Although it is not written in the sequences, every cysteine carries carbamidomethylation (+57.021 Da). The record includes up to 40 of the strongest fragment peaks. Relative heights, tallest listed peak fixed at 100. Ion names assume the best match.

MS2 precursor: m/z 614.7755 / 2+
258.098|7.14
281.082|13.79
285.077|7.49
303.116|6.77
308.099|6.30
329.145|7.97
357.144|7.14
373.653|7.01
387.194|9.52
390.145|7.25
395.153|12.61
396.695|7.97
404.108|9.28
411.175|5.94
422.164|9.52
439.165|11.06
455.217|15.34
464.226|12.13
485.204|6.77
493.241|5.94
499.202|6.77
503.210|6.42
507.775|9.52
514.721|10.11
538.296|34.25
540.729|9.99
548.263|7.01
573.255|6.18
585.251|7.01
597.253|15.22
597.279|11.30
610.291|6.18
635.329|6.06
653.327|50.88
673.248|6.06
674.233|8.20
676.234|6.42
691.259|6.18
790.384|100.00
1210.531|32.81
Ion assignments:
| m/z | ion |
|---|---|
| 411.175 | a3 |
| 455.217 | y7-H2O++ |
| 464.226 | y7++ |
| 538.296 | y4 |
| 653.327 | y5 |
| 673.248 | b5-H2O |
| 691.259 | b5 |
| 790.384 | y6 |
Top hit: WDHHDVTYR
Chance of being right: 0.99
Chemical formula: C55H73N17O16
Calculated monoisotopic mass: 1227.5421 Da
Error: -4.6 ppm
Intensity explained: 44%
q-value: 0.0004
Neutral mass: 1227.536 Da
Order taken from the database: W1-D2, V6-R9

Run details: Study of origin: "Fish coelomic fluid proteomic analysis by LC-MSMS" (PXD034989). The protease used was trypsin. Run on timsTOF Pro.